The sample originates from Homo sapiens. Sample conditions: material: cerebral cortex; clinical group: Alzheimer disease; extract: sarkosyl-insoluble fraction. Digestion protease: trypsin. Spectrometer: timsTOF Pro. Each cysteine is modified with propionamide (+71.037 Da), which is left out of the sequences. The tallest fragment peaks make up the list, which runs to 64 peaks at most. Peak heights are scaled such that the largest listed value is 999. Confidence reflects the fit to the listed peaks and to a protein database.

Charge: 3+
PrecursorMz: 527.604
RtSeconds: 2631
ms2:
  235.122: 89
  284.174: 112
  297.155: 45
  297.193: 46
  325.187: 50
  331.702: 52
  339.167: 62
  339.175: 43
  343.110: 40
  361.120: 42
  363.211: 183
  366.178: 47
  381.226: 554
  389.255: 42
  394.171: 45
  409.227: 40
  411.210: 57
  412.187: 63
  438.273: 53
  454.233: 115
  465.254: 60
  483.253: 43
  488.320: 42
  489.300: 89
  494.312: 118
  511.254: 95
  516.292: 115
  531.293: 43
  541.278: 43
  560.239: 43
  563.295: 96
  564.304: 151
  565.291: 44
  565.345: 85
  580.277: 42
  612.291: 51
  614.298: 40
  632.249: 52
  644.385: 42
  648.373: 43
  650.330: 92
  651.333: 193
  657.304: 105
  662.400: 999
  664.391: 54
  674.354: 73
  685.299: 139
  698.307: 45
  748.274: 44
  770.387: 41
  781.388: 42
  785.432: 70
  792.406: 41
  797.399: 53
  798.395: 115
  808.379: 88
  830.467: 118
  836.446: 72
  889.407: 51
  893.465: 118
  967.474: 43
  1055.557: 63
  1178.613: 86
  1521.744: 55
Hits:
- FSPAGVEGCPALPHK, probability 99%
Modifications: only the fixed ones
Calculated monoisotopic mass: 1579.7817 Da
Backbone bonds with an ion: 8 of 14
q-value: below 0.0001
Species: Homo sapiens
Neutral mass: 1579.790 Da
Order not fixed by the main ion series: F1-A4, G5-E7, H14-K15
Peak identities:
| m/z | ion |
|---|---|
| 284.174 | y2 |
| 381.226 | y3 |
| 494.312 | y4 |
| 565.345 | y5 |
| 662.400 | y6 |
| 331.702 | y6^2+ |
| 836.446 | y7 |
| 893.465 | y8 |
| 1178.613 | y11 |
| 541.278 | b6-H2O |
| 325.187 | int PAGV |
| 343.110 | int EGC-H2O |
| 361.120 | int EGC |
| 454.233 | int PAGVE |
| 511.254 | int PAGVEG |
| 516.292 | int PALPH |